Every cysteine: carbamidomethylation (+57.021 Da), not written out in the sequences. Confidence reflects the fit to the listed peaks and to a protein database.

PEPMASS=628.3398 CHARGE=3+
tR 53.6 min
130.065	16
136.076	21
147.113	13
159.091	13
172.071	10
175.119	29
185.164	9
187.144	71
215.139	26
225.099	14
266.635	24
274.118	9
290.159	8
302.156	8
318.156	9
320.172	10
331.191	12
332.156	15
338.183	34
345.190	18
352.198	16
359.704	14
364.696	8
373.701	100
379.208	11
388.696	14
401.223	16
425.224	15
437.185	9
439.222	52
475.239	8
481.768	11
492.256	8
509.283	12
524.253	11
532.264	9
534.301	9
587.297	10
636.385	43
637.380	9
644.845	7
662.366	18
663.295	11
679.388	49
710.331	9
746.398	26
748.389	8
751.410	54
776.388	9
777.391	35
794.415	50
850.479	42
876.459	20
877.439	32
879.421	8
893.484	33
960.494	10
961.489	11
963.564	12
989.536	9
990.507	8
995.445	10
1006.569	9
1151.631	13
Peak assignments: b7++ = 373.70 | a2 = 187.14 | y6 = 794.42 | y5 = 679.39 | y6-NH3 = 777.39 | y2 = 338.18 | y7 = 893.48 | b8 = 877.44 | y1 = 175.12 | b7 = 746.40 | b2 = 215.14 | imm. Y = 136.08 | y7-NH3 = 876.46 | b6++ = 345.19 | y5-NH3 = 662.37 | internal GMIV = 401.22 | b3 = 352.20 | internal HS = 225.10 | y3 = 509.28 | y2-H2O = 320.17 | y8 = 1006.57 | b5-H2O = 534.30 | y8-NH3 = 989.54 | b7-H2O++ = 364.70 | internal HSIH = 475.24 | y3-NH3 = 492.26
Top hit: TLHSIHGMIVDGLK[Carbamyl]YR (90%)
Calculated mass: 1881.9883 Da; Mass error: +4.9 ppm; Matched intensity: 55%; Bonds covered: 11 of 15; Measured neutral mass: 1881.998 Da; Order not fixed by the main ion series: T1-L2, S4-H6, G12-L13

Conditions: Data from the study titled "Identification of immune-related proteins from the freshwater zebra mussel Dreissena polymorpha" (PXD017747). The biological source of the sample is Dreissena polymorpha. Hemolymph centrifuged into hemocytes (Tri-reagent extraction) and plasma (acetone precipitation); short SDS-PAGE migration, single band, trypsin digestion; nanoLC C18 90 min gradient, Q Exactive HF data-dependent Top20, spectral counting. Digested with trypsin. Source instrument: Q Exactive HF.